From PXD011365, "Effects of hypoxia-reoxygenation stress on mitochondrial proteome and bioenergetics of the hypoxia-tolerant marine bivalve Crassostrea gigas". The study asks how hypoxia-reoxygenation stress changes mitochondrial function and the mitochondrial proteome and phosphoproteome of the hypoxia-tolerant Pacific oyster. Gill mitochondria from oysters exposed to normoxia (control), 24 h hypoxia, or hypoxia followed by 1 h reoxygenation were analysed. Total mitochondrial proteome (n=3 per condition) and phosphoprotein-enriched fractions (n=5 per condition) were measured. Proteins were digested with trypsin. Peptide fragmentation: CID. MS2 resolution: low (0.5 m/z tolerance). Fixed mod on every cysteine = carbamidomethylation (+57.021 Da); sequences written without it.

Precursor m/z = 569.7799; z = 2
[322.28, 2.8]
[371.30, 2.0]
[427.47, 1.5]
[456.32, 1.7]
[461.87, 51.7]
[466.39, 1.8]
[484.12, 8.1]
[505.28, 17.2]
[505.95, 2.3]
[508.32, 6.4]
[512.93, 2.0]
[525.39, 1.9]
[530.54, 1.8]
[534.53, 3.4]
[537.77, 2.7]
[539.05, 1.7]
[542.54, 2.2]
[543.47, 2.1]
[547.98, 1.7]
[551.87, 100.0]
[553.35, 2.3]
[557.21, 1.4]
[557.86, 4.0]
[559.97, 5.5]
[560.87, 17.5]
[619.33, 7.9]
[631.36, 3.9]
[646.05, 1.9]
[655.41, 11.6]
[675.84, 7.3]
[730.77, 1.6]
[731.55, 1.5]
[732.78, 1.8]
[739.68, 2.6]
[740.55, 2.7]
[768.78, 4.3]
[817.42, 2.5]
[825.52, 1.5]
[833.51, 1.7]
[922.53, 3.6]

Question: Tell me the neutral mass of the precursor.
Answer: The calculation (m/z − 1.00728) × 2 returns 1137.545 Da.

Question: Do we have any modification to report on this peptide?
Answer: Yes, report acetylation on the N-terminus.

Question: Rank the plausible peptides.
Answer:
  (ac)-SSPGLFDAFR - 0.99

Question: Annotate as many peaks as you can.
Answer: 322.28 (y2), 508.32 (y4), 655.41 (y5), 922.53 (y8), 461.87 (y8(2+)), 505.28 (y9(2+)), 371.30 (b4), 484.12 (b5), 631.36 (b6), 817.42 (b8), 560.87 (prec-H2O(2+))

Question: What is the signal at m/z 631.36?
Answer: m/z 631.36 is labelled b6, which refers to the first 6 residues (SSPGLF), charge 1+.